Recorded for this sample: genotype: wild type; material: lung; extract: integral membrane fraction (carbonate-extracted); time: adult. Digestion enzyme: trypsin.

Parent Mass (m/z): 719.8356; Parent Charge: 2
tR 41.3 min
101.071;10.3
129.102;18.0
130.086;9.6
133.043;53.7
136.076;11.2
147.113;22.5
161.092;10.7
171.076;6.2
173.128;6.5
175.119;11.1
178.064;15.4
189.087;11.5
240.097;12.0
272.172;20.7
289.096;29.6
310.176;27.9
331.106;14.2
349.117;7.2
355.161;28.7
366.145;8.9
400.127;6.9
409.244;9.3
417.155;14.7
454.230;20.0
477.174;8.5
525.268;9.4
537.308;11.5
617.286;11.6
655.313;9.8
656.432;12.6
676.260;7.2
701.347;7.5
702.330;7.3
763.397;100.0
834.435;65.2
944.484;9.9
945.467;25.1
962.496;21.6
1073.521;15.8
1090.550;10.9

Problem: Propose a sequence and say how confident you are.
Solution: TSC[Carbamidomethyl]QQAPEQVYK [firm]

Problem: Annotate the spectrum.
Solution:
- imm Q, 101.071
- y1-H2O, 129.102
- y1-NH3, 130.086
- imm C(cam), 133.043
- imm Y, 136.076
- y1, 147.113
- a2, 161.092
- b2-H2O, 171.076
- b2, 189.087
- internal-C[Carbamidomethyl]Q, 289.096
- y2, 310.176
- b3-H2O, 331.106
- b3, 349.117
- internal-PEQ, 355.161
- y3, 409.244
- internal-C[Carbamidomethyl]QQ, 417.155
- internal-PEQV, 454.230
- b4, 477.174
- y4, 537.308
- y10-NH3^2+, 617.286
- y6, 763.397
- y7, 834.435
- y8-H2O, 944.484
- y8-NH3, 945.467
- y8, 962.496
- y9-NH3, 1073.521
- y9, 1090.550

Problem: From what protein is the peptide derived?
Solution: Cholinephosphotransferase 1 (Chpt1, Q8C025), residues 384 to 395.

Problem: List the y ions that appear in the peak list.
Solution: y1, y2, y3, y4, y6, y7, y8 and y9.

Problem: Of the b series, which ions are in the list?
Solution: b2, b3 and b4.